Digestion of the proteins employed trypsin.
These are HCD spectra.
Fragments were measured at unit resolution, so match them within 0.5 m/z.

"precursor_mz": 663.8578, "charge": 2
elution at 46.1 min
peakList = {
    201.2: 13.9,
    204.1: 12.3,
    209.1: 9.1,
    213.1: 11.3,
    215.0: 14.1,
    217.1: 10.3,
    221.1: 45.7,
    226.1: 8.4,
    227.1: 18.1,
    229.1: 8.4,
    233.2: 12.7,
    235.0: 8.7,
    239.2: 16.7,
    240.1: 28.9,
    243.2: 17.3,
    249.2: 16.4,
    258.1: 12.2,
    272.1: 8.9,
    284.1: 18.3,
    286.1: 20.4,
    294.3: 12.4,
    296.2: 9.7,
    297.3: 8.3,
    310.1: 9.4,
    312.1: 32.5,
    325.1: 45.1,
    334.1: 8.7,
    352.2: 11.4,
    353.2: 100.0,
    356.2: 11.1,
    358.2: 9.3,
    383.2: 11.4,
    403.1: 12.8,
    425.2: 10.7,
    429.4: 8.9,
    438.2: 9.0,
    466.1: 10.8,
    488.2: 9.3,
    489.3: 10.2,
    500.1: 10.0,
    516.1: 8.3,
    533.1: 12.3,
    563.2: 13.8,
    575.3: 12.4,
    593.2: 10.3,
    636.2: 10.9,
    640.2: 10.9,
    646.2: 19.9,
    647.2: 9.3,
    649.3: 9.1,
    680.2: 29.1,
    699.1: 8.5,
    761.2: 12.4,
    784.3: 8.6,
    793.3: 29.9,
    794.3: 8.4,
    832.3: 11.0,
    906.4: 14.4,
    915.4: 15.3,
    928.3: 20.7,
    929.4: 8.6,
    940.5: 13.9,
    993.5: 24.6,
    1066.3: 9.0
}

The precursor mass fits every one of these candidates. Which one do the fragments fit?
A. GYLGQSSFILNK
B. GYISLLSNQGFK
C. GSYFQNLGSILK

Chosen: B (GYISLLSNQGFK). Matching the b and y ions to the spectrum gives 4 for A, 9 for B and 0 for C.

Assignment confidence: very strong, 99%
Labelled peaks: 221.1 b2; 294.3 y2; 334.1 b3; 403.1 b4-H2O; 516.1 b5-H2O; 575.3 y5-H2O; 593.2 y5; 680.2 y6; 793.3 y7; 794.3 y7 13C; 906.4 y8; 993.5 y9